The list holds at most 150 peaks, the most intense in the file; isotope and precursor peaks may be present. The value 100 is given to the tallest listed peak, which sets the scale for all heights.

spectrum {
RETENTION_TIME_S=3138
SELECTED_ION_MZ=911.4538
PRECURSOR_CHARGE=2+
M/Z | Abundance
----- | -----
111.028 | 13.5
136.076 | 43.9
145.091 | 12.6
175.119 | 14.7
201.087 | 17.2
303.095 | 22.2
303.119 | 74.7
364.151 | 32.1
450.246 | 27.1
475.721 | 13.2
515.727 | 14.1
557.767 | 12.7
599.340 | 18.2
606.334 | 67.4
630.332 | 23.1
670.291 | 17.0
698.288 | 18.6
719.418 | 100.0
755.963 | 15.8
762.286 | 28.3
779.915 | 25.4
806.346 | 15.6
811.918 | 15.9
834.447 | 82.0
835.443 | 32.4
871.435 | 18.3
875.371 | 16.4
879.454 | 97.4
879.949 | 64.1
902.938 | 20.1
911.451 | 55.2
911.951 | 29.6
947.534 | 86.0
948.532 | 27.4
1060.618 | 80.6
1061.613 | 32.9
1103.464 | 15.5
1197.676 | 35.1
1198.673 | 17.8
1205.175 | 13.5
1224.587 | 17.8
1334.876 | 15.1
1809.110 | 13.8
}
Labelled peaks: 175.119 = y1, 450.246 = y4, 606.334 = y6, 719.418 = y7, 834.447 = y8, 947.534 = y9, 1060.618 = y10, 1197.676 = y11, 599.340 = y11^2+, 201.087 = b2, 364.151 = b3, 762.286 = b6, 875.371 = b7, 698.288 = b6-CH4SO, 879.454 = precursor-CH4SO^2+, 902.938 = precursor-NH3^2+, 911.451 = precursor^2+, 136.076 = immonium Y, 835.443 = y8 M+1, 879.949 = precursor-CH4SO^2+ M+1, 911.951 = precursor^2+ M+1, 948.532 = y9 M+1, 1061.613 = y10 M+1, 1198.673 = y11 M+1
Leading candidate: AEYM[Oxidation]NHLIDIGVAGFR
Confidence: 0.99
Modified residues: oxidation on M4 | Elemental formula: C81H124N22O24S | Error: +2.8 ppm | Backbone bonds with an ion: 10 of 15 | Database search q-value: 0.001

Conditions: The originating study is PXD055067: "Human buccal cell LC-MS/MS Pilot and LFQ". Taxonomy: Homo sapiens. TRIzol protein extraction from buccal cells, buffer exchange to ammonium bicarbonate, ethyl acetate detergent removal, Lys-C/trypsin digestion; nanoLC C18 EasySpray 2 h gradient, Q Exactive HF-X top20 DDA, label-free quantification. Conditions of this sample: material: buccal epithelial cells; clinical group: schizophrenia. Enzyme: trypsin. The spectra come from Q Exactive HF-X, and fragmentation was by HCD.